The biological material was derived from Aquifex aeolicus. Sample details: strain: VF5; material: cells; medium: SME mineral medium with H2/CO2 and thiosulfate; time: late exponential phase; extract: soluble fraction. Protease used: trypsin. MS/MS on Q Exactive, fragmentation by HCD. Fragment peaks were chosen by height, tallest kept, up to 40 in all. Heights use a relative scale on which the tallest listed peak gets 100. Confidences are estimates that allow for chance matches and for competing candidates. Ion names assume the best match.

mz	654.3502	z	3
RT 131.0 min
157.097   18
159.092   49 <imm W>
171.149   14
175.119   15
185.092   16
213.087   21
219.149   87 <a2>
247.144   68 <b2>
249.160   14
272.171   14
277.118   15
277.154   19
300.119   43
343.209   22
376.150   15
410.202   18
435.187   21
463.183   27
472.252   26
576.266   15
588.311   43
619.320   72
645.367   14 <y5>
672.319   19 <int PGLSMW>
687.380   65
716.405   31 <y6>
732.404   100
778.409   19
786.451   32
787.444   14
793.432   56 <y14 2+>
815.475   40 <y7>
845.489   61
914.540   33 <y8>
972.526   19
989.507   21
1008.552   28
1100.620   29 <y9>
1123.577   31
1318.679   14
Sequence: VFEPGLSMWVVADNIRK, 99%
Modified residues: none
Molecular formula: C90H141N23O24S
Calculated mass: 1960.0241 Da
Error: +2.4 ppm
Bond coverage: 7 of 16
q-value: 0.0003
Measured neutral mass: 1960.029 Da
Residues whose order the peaks leave open: V1-F2, P4-M8, D13-K17